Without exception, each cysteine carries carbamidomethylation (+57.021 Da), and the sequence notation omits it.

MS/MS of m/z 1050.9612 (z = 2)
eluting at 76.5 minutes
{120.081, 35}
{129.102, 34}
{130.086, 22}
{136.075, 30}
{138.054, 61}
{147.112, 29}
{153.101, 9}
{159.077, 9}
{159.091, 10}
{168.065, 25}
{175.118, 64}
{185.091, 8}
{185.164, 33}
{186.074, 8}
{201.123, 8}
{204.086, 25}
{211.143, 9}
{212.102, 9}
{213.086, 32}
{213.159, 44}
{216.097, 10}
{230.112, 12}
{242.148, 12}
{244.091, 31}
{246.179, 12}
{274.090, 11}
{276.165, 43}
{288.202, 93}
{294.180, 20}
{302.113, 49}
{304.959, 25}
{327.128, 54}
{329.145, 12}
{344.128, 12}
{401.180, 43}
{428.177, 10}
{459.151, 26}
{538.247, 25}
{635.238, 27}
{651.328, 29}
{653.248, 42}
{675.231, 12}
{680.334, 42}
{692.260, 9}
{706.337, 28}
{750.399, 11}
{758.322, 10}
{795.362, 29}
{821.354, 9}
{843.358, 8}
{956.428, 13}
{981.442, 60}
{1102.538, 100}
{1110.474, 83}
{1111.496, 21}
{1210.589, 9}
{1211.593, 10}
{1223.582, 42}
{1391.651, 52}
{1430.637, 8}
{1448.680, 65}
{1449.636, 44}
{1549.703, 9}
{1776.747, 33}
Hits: {"[Gln->pyro-Glu]-QNPDNTGPALEWDNYDLR": "99%"}
Matched intensity: 40%; Bond coverage: 10 of 17; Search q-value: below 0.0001; Protein's organism: Mus musculus
Annotation: 136.075 immonium Y, 159.091 immonium W, 175.118 y1, 288.202 y2, 327.128 internal NPD, 428.177 internal PDNT, 635.238 b6-H2O, 653.248 b6, 680.334 y5, 692.260 b7-H2O, 795.362 y6, 981.442 y7, 1110.474 y8, 1223.582 y9, 1391.651 y11, 1448.680 y12, 1549.703 y13

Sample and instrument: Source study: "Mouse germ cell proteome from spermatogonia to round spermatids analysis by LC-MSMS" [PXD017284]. The sample was prepared from Mus musculus. Sample conditions: material: male germ cells; fraction: fraction 1. Enzyme used for proteolysis: trypsin. The peptide ions were fragmented by HCD; the mass spectrometer was Q Exactive HF.